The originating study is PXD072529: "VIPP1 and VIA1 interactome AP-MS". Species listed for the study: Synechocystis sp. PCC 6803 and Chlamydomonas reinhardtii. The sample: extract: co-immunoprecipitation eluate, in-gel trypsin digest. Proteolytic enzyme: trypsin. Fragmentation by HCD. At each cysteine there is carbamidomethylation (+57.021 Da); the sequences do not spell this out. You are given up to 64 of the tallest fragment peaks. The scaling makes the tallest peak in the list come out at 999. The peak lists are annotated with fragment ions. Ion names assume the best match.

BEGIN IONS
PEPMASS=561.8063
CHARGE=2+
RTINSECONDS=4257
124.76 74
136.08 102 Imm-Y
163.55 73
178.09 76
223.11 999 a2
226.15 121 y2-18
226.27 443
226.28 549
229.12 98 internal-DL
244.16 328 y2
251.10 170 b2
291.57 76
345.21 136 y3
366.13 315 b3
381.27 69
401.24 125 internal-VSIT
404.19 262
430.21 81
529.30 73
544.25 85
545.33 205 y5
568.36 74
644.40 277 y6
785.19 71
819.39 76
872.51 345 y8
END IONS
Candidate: SYDLVSITPK (almost certain)
Monoisotopic mass: 1121.5968 Da
Share of listed intensity explained: 61%
Bond coverage: 6 of 9
Organism: Chlamydomonas reinhardtii
Observed mass: 1121.598 Da
Stretches of unproven order: S1-Y2, S6-I7, P9-K10